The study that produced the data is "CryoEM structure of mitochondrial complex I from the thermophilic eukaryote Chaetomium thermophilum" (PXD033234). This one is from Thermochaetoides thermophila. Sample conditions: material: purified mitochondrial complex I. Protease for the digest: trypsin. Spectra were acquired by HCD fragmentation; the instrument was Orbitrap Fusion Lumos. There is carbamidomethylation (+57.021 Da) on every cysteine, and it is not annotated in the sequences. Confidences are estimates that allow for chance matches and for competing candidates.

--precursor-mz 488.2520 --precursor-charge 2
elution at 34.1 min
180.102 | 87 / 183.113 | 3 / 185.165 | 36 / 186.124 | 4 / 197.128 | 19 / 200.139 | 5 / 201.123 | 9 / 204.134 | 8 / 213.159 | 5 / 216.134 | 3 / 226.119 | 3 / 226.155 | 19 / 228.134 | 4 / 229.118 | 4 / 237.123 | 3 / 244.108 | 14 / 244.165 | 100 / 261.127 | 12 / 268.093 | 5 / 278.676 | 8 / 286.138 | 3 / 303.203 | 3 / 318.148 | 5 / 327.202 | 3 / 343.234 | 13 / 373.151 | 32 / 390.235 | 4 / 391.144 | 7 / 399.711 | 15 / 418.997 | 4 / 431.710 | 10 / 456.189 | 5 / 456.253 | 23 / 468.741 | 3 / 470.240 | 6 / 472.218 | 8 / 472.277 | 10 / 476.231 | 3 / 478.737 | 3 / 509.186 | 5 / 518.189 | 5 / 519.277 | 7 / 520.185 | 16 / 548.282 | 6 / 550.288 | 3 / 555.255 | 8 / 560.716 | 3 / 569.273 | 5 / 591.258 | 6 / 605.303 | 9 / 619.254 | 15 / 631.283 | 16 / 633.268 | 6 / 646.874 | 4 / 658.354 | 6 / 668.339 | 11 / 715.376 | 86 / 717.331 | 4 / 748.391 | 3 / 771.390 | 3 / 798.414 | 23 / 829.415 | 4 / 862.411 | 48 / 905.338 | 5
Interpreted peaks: 244.17 y_2, 343.23 y_3, 472.28 y_4, 658.35 y_5, 715.38 y_6, 862.41 y_7, 431.71 y_7(2+), 261.13 b_2, 318.15 b_3, 633.27 b_5, 226.16 y_2-18, 798.41 y_7-64, 399.71 y_7-64(2+), 197.13 b_2-64, 569.27 b_5-64, 668.34 b_6-64, 456.25 p-64(2+), 373.15 internal GWE, 391.14 internal M[+15.9949]GW, 472.22 internal GWEV, 520.19 internal M[+15.9949]GWE
Best hit: IM[+15.9949]GWEVPK
P(correct): 99%
Theoretical neutral mass: 974.4895 Da
Precursor error: -0.1 ppm
Backbone bonds with an ion: 6 of 7
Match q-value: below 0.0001
Species: Chaetomium thermophilum
Measured neutral mass: 974.489 Da
Order taken from the database: P7-K8